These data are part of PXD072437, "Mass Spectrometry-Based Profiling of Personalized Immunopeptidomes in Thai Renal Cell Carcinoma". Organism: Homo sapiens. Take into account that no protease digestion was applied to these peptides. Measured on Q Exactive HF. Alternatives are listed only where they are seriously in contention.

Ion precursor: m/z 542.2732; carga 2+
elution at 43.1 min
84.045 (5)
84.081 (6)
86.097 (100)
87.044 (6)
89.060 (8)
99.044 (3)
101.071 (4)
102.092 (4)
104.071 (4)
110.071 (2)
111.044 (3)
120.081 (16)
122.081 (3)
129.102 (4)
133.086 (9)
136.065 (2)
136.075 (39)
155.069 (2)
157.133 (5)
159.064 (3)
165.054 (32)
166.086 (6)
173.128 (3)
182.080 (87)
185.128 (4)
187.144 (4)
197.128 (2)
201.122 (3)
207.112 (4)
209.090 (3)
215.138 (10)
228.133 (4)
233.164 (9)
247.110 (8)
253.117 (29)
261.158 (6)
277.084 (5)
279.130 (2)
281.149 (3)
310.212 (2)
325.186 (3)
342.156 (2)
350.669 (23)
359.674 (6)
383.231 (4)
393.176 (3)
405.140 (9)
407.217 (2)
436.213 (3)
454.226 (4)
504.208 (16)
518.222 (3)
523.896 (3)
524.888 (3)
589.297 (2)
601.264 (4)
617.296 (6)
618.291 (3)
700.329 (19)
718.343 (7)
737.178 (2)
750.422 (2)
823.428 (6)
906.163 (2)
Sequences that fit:
  VM[Oxidation]EQITLAY [near certain, 99%]
Mods: oxidation on M2; Molecular formula: C48H78N10O16S; Calculated mass: 1082.5318 Da; Precursor error: +0.0 ppm; Intensity explained: 62%; Cleavages seen: 6 of 8; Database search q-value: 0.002; Neutral mass: 1082.532 Da
Matched peaks:
182.080: y1
253.117: y2
247.110: b2
504.208: b4
617.296: b5
718.343: b6
700.329: b6-H2O
589.297: a5
157.133: internal LA-CO
185.128: internal LA
187.144: internal IT-CO
197.128: internal IT-H2O
215.138: internal IT
277.084: internal M[Oxidation]E
405.140: internal M[Oxidation]EQ
518.222: internal M[Oxidation]EQI
84.045: Imm-E-H2O
86.097: Imm-L/I
101.071: Imm-Q
136.075: Imm-Y
618.291: b5 13C